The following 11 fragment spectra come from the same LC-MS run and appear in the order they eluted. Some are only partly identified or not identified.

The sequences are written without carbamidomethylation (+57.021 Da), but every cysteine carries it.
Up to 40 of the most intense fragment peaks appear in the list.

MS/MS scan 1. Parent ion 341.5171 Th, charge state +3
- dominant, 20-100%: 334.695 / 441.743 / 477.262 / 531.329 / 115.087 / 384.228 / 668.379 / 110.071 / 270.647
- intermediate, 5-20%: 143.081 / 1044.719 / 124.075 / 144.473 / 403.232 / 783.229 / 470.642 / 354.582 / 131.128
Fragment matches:
- 110.071: imm. H
- 334.695: y5++
- 531.329: y4+
- 668.379: y5+
Proposed peptide: (pyro)-QVSGHVREK
Confidence in the match: possible, 50%
Alternative assignments: none in contention
Precursor neutral mass: 1021.529 Da

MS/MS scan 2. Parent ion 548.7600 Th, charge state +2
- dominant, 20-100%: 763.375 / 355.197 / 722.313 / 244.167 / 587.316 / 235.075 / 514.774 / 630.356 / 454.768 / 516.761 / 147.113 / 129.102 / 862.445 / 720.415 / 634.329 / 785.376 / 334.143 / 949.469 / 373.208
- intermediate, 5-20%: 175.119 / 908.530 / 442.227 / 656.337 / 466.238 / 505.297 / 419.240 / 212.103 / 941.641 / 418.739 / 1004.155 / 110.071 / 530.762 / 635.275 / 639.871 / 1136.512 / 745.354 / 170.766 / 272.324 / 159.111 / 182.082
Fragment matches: no assignments
Proposed peptide: unassigned
Precursor neutral mass: 1095.505 Da

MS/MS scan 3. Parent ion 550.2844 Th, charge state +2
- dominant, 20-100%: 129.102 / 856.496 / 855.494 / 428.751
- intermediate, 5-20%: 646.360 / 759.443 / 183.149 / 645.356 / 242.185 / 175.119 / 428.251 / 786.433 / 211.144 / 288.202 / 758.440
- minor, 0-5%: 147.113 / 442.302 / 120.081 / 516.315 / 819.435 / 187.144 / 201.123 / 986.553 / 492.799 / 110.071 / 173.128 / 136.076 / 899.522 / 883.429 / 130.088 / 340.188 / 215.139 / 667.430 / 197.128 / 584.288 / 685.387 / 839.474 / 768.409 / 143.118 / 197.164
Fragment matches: no assignments
Proposed peptide: unidentified
Precursor neutral mass: 1098.554 Da
Several fragments fit a peptide of similar m/z: LSLTQDPVVK, charge 2, m/z 550.32; its peaks: y1+ 147.113, b2+ 201.123, y4+ 442.302, y6+ 685.387, y7+ 786.433, y8+ 899.522, y9+ 986.553

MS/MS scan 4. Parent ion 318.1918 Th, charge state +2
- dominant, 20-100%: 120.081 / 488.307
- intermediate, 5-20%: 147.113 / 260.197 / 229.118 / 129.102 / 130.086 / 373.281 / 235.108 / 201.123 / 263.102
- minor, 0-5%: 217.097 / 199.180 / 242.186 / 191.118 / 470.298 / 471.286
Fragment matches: no assignments
Proposed peptide: not identified
Precursor neutral mass: 634.369 Da

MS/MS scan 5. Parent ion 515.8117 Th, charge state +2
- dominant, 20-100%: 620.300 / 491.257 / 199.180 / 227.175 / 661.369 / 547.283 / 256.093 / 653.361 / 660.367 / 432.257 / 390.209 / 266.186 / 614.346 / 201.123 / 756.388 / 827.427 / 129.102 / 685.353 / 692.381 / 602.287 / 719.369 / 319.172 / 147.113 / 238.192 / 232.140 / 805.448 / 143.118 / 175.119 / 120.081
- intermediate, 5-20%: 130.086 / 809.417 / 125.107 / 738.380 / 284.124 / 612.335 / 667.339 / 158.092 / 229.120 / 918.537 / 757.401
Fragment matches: no assignments
Proposed peptide: no peptide assigned
Precursor neutral mass: 1029.609 Da
Several fragments fit a peptide of similar m/z: TPGTGSLAAAVETASGR, charge 3, m/z 515.93; its peaks: y1+ 175.119, y2+ 232.140, y3+ 319.172, y4+ 390.209, y5+ 491.257, y6+ 620.300, b8+ 685.353, y7+ 719.369, b9+ 756.388, b10+ 827.427

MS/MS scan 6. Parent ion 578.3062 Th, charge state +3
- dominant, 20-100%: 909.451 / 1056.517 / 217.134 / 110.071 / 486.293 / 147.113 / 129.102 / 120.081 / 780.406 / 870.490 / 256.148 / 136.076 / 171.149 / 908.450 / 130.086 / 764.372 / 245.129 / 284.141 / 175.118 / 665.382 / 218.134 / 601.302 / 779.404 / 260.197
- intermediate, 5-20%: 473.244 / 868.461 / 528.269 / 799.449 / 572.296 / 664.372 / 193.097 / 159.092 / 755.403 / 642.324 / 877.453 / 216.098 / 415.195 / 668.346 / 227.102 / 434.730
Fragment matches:
- 136.076: imm. Y
- 175.118: y1+
- 216.098: b2+
- 415.195: b4+
- 473.244: y4+
- 528.269: b5+
- 572.296: precursor-H2O+++
- 601.302: y5+
- 764.372: y6+
- 877.453: y7+
Proposed peptide: TNQAILSQLYQSPNR
Confidence in the match: probable, 95%
Alternative assignments: none in contention
Theoretical neutral mass: 1731.8904 Da
Mass error: +3.7 ppm
Explained intensity: 16%
Backbone bonds with an ion: 8 of 14
Precursor neutral mass: 1731.897 Da

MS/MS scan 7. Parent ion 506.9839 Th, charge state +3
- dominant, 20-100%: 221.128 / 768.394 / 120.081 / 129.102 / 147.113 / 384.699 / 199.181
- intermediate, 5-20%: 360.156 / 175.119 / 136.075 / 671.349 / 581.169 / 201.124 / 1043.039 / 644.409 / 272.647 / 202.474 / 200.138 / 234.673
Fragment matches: no assignments
Proposed peptide: no confident match
Precursor neutral mass: 1517.930 Da

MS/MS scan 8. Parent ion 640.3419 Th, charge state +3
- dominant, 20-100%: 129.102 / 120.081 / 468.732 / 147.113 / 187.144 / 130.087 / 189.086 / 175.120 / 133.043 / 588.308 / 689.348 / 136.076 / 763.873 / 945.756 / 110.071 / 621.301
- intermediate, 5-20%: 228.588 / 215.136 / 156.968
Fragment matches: no assignments
Proposed peptide: no reliable match
Precursor neutral mass: 1918.004 Da

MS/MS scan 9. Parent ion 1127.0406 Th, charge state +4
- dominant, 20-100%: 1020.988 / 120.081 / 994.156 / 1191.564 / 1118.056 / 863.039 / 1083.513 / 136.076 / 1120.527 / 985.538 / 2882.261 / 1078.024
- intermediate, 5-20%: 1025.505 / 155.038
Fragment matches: no assignments
Proposed peptide: no peptide assigned
Precursor neutral mass: 4504.133 Da

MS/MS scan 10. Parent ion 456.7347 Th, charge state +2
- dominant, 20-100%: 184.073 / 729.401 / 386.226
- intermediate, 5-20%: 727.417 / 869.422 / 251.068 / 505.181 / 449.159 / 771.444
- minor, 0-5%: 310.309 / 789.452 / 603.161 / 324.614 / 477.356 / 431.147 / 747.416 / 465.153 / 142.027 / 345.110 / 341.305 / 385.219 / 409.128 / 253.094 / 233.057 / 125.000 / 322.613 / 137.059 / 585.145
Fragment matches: no assignments
Proposed peptide: none found
Precursor neutral mass: 911.455 Da

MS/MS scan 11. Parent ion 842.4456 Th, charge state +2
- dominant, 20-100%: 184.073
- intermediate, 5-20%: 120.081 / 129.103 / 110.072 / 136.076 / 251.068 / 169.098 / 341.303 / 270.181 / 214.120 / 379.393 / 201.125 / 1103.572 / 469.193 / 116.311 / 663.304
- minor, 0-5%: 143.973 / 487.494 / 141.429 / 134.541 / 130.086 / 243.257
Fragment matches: no assignments
Proposed peptide: unidentified
Precursor neutral mass: 1682.877 Da

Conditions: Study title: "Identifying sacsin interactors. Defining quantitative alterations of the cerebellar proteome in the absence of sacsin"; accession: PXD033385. The study's record names Homo sapiens and Mus musculus. Conditions of this sample: strain: C57BL/6; material: cerebellum; genotype: Sacs knockout; extract: whole tissue lysate (8 M urea); method: Orbitrap Exploris 480. Digestion was done with trypsin. Fragmented by HCD.